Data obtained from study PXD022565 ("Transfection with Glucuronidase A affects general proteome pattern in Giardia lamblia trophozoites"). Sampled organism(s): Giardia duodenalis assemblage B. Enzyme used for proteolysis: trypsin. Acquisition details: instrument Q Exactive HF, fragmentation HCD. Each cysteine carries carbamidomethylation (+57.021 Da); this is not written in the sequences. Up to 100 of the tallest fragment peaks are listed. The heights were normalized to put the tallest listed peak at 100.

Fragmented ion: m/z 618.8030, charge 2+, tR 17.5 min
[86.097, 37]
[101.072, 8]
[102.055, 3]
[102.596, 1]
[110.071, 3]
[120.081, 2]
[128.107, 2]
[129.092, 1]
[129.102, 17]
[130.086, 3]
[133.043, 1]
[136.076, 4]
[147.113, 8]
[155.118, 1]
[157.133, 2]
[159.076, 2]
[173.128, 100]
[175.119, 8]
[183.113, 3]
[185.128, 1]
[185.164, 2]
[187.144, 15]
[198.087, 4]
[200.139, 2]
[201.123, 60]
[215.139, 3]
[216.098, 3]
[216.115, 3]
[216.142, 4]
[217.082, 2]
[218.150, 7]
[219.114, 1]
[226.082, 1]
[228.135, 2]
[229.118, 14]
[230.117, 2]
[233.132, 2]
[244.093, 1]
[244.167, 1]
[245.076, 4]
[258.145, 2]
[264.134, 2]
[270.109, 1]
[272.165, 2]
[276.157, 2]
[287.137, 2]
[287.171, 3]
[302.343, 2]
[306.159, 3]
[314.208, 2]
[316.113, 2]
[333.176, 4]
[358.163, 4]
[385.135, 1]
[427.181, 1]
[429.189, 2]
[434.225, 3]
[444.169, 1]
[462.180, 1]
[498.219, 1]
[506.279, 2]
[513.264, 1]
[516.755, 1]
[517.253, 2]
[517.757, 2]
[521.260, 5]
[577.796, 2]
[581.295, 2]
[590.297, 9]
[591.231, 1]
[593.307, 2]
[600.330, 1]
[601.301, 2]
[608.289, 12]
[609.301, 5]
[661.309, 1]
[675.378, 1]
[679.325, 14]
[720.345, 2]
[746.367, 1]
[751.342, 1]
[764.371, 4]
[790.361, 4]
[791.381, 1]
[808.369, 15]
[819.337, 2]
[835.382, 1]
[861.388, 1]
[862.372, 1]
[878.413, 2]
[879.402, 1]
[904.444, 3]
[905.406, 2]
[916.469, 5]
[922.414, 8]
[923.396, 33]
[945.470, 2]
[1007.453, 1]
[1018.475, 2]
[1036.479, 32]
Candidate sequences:
* TVIDEASSTDAK, confident
Elemental formula: C50H85N13O23; Monoisotopic mass: 1235.5881 Da; Matched intensity: 66%; Cleavages seen: 10 of 11; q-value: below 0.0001; Stretches of unproven order: T1-V2
Annotated peaks: 147.113 (y1), 218.150 (y2), 333.176 (y3), 434.225 (y4), 521.260 (y5), 608.289 (y6), 679.325 (y7), 808.369 (y8), 923.396 (y9), 1036.479 (y10), 201.123 (b2), 314.208 (b3), 129.102 (y1-H2O), 130.086 (y1-NH3), 200.139 (y2-H2O), 661.309 (y7-H2O), 790.361 (y8-H2O), 1018.475 (y10-H2O), 183.113 (b2-H2O), 173.128 (a2), 159.076 (int(AS)), 217.082 (int(TD)), 245.076 (int(DE)), 316.113 (int(DEA)), 86.097 (immonium L/I), 102.055 (immonium E)
Likely also present: LDENGNSTVMR [z=2] - 175.119 (y1), 229.118 (b2), 306.159 (y2), 358.163 (b3), 506.279 (y4), 593.307 (y5), 764.371 (y7), 878.413 (y8), 1007.453 (y9)